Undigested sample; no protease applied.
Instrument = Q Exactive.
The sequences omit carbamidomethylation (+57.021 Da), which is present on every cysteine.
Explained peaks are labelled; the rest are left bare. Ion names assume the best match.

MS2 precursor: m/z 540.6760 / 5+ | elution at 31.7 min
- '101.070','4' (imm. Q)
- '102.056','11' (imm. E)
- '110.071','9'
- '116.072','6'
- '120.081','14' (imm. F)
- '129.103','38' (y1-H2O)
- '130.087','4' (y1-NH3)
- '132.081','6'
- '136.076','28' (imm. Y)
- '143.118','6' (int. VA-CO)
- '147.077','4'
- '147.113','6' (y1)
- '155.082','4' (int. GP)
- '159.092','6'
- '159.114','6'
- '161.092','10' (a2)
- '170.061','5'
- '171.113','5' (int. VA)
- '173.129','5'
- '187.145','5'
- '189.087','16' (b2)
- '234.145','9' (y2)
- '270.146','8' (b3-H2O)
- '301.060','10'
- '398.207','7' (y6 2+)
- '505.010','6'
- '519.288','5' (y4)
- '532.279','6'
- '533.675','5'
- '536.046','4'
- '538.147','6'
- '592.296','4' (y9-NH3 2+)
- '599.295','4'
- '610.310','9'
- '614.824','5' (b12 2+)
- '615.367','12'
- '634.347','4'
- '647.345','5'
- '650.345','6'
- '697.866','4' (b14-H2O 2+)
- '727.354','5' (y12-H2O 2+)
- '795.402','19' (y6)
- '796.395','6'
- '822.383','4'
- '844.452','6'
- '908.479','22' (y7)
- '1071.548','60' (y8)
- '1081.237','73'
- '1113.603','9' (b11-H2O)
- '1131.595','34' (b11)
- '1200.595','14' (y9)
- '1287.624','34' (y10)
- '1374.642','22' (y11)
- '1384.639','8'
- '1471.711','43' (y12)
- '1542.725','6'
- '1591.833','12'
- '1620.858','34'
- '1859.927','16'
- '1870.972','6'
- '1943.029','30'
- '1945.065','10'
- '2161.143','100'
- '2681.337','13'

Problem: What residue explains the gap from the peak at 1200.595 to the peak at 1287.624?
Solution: Gap of 87.029 observed, consistent with residue mass 87.032 for serine (S).

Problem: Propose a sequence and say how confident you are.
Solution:
  TSVATKKTEQGPPSSEYIFERESK (confidence 99%)

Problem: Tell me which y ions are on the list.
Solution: y1, y2, y4, y6, y7, y8, y9, y10, y11 and y12.

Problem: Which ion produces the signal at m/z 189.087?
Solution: The annotation at m/z 189.087 is b2, which stands for the first 2 residues (TS), charge 1+.